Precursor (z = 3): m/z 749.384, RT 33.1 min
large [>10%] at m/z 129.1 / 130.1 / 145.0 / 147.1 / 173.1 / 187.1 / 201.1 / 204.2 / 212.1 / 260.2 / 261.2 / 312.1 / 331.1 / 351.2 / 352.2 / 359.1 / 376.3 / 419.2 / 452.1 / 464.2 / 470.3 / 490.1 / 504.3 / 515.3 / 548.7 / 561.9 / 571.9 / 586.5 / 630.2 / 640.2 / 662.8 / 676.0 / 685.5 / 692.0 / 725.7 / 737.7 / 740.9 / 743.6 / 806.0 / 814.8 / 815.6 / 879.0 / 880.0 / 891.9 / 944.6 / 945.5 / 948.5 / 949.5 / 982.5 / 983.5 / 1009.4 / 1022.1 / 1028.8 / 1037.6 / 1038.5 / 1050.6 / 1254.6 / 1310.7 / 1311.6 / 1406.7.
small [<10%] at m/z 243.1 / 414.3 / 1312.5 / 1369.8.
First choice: ATGEMKEQTEWHRVVLFGK
Match confidence: near certain
Modified residues: none; Monoisotopic mass: 2245.1314 Da; Share of listed intensity explained: 61%; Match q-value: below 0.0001; Neutral mass: 2245.130 Da
Assignments: 129.1 = y1-18 | 145.0 = a2 | 147.1 = y1 | 173.1 = b2 | 204.2 = y2 | 212.1 = b3-18 | 331.1 = a4 | 351.2 = y3 | 352.2 = y3 13C | 359.1 = b4 | 464.2 = y4 | 490.1 = b5 | 586.5 = y14^3 | 630.2 = y15^3 | 692.0 = y17^3 | 725.7 = y18^3 | 743.6 = p-18^3 | 806.0 = y13-18^2 | 814.8 = y13^2 | 879.0 = y14^2 | 891.9 = b15^2 | 944.6 = y15^2 | 948.5 = b16^2 | 1009.4 = y16^2 | 1022.1 = b17^2 | 1028.8 = y17-18^2 | 1037.6 = y17^2 | 1050.6 = b18^2

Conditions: The enzyme used for digestion was trypsin. Mass spectrometer Orbitrap Fusion, fragmentation HCD. Fragment m/z values are accurate only to about 0.5.